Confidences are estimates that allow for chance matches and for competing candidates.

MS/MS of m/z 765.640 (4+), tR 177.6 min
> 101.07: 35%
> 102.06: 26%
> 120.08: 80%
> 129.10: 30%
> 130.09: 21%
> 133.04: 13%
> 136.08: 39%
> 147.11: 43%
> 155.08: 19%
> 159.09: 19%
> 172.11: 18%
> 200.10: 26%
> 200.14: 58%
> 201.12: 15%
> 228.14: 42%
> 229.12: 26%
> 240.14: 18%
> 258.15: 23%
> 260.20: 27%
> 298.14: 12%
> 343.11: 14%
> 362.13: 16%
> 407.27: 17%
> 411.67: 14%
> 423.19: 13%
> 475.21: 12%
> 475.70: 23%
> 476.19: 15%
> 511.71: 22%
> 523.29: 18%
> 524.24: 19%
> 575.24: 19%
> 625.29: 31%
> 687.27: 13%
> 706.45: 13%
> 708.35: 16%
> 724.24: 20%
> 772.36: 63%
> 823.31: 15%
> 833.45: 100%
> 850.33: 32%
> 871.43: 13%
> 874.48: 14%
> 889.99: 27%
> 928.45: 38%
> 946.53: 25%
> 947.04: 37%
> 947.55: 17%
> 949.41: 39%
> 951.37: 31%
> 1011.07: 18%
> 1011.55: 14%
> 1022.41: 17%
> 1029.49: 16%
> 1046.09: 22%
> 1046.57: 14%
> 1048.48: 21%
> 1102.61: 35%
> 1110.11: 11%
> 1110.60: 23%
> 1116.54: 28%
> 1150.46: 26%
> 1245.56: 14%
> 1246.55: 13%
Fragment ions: 147.11: y1; 260.20: y2; 407.27: y3; 706.45: y6; 833.45: y14^2+; 889.99: y15^2+; 946.53: y16^2+; 1046.09: y18^2+; 1110.11: y19^2+; 129.10: y1-18; 130.09: y1-17; 343.11: b3-18; 724.24: b6-18; 823.31: b7-18; 951.37: b8-18; 476.19: b8-18^2+; 1022.41: b9-18; 511.71: b9-18^2+; 1150.46: b10-18; 102.06: a1; 101.07: imm Q; 120.08: imm F; 133.04: imm C(cam); 947.04: y16^2+ M+1; 1110.60: y19^2+ M+1
Peptide call: Q[Deamidated]AC[Carbamidomethyl]EDHVQAQILPFREDSLDSVLFLK
Match confidence: 0.30
Alternatives: QAC[Carbamidomethyl]EDHVQAQ[Deamidated]ILPFREDSLDSVLFLK (confidence 0.25); QAC[Carbamidomethyl]EDHVQ[Deamidated]AQILPFREDSLDSVLFLK (confidence 0.20); QAC[Carbamidomethyl]EDHVQAQILPFREDSLDSVLFLK isolated at M+1 (confidence 0.10)
Protein's organism: Homo sapiens

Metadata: Species sampled: Homo sapiens. The sample: strain: HMEC; material: cell line. The protein sample was treated with trypsin for digestion. These are HCD spectra.